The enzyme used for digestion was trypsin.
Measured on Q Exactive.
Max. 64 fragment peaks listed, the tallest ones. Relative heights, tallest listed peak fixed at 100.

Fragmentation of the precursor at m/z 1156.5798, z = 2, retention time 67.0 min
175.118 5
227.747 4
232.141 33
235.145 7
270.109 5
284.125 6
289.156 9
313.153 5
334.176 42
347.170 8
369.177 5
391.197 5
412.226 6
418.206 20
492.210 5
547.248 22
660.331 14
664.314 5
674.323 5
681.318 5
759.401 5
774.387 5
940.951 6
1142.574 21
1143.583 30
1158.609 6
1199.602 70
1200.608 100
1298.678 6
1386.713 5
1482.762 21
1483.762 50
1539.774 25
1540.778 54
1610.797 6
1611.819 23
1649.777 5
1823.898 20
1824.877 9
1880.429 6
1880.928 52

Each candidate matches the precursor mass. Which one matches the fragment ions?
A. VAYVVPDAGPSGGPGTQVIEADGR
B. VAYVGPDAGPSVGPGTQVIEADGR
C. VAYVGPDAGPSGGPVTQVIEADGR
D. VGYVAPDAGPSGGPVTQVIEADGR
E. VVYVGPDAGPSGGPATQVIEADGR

Result: B, VAYVGPDAGPSVGPGTQVIEADGR. Ion matches (b and y): 10 for A, 14 for B, 12 for C, 11 for D and 7 for E.

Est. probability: 99%
Fragment ions:
175.118  y1
232.141  y2
270.109  internal-GPD
284.125  internal-PDA
313.153  internal-AGPS
334.176  b3
347.170  y3
369.177  internal-VGPD
391.197  internal-AYVG
418.206  y4
547.248  y5
660.331  y6
759.401  y7
1142.574  y11
1199.602  y12
1200.608  y12 M+1
1298.678  y13
1482.762  y15
1539.774  y16
1610.797  y17